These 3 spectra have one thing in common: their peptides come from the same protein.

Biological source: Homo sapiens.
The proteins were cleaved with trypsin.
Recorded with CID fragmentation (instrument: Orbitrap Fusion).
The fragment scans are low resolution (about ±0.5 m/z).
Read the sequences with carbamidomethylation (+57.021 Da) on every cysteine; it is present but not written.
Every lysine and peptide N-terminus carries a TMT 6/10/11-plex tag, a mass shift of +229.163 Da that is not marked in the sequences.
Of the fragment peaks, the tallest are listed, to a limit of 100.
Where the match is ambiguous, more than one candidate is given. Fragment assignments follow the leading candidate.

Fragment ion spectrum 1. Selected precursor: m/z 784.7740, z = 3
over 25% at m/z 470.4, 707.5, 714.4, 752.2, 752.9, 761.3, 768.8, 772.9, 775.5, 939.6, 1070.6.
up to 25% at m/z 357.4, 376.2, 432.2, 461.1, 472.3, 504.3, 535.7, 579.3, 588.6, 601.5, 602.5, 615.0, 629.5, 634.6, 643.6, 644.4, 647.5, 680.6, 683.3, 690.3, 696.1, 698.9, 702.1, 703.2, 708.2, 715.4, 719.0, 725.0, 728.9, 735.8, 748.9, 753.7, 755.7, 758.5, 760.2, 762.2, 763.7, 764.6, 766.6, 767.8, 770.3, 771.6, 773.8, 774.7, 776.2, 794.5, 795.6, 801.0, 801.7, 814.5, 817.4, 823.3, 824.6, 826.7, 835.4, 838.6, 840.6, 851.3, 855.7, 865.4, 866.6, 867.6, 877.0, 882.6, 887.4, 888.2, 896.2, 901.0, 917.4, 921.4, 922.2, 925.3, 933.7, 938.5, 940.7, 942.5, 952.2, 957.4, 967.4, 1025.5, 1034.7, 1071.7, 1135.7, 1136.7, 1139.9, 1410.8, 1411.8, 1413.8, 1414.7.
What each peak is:
| m/z | ion |
|---|---|
| 376.2 | y1 |
| 504.3 | y2 |
| 714.4 | y4 |
| 939.6 | y6 |
| 470.4 | y6^2 |
| 1410.8 | y10 |
| 835.4 | y12^2 |
| 933.7 | y14^2 |
| 683.3 | b5 |
| 814.5 | b6 |
| 942.5 | b7 |
| 1070.6 | b8 |
| 535.7 | b8^2 |
| 579.3 | b9^2 |
| 643.6 | b10^2 |
| 1413.8 | b11 |
| 707.5 | b11^2 |
| 824.6 | y5-H2O |
| 634.6 | b10-H2O^2 |
| 715.4 | y4 isotope |
| 940.7 | y6 isotope |
| 1071.7 | b8 isotope |
| 1411.8 | y10 isotope |
| 1414.7 | b11 isotope |
Assignment: LSGPVMQQSQQPQPLQK
ID confidence: 0.99
Next best: nothing close

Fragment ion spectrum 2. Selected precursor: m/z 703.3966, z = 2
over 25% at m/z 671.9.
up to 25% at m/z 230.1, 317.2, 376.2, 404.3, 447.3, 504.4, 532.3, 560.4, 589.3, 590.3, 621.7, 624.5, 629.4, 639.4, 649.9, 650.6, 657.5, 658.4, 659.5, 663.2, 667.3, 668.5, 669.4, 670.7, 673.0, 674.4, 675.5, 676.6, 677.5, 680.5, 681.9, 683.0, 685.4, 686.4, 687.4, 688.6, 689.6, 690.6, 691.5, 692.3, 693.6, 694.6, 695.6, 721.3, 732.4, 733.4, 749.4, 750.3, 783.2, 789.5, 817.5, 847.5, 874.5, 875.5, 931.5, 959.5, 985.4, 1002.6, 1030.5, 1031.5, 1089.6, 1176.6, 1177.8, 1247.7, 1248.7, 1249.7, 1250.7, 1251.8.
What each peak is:
| m/z | ion |
|---|---|
| 447.3 | y2 |
| 560.4 | y3 |
| 657.5 | y4 |
| 874.5 | y6 |
| 1089.6 | y8 |
| 532.3 | b3 |
| 749.4 | b5 |
| 959.5 | b7 |
| 1030.5 | b8 |
| 721.3 | a5 |
| 694.6 | prec-H2O^2 |
| 658.4 | y4 isotope |
| 750.3 | b5 isotope |
| 875.5 | y6 isotope |
| 1031.5 | b8 isotope |
Assignment: SSQGCPIAK
ID confidence: 0.99
Next best: nothing close

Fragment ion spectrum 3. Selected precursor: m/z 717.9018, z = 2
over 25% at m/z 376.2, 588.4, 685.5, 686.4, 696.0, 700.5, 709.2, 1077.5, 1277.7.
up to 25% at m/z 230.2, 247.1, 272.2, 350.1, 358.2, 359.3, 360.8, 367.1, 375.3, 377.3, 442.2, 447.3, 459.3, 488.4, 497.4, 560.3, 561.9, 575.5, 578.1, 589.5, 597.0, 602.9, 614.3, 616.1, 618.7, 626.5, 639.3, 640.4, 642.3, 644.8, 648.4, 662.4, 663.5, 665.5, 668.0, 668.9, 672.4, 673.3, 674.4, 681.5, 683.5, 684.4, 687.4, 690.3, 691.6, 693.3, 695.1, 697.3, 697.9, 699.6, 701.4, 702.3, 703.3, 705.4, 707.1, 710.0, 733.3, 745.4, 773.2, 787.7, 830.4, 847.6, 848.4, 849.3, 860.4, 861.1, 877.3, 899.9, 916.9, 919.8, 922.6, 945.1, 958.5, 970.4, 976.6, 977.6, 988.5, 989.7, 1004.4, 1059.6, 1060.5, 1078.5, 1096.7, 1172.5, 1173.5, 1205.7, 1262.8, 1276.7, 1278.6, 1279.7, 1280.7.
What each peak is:
| m/z | ion |
|---|---|
| 376.2 | y1 |
| 447.3 | y2 |
| 575.5 | y3 |
| 662.4 | y4 |
| 733.3 | y5 |
| 847.6 | y6 |
| 976.6 | y7 |
| 1077.5 | y8 |
| 358.2 | b1 |
| 459.3 | b2 |
| 588.4 | b3 |
| 702.3 | b4 |
| 860.4 | b6 |
| 988.5 | b7 |
| 1059.6 | b8 |
| 830.4 | y6-NH3 |
| 958.5 | y7-H2O |
| 442.2 | b2-NH3 |
| 970.4 | b7-H2O |
| 560.3 | a3 |
| 745.4 | a5 |
| 709.2 | prec-H2O^2 |
| 377.3 | y1 isotope |
| 589.5 | b3 isotope |
| 703.3 | b4 isotope |
| 977.6 | y7 isotope |
| 1078.5 | y8 isotope |
Assignment: QTENASQAK
ID confidence: 0.99
Next best: nothing close

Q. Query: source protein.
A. Methylcytosine dioxygenase TET2 (TET2, Q6N021).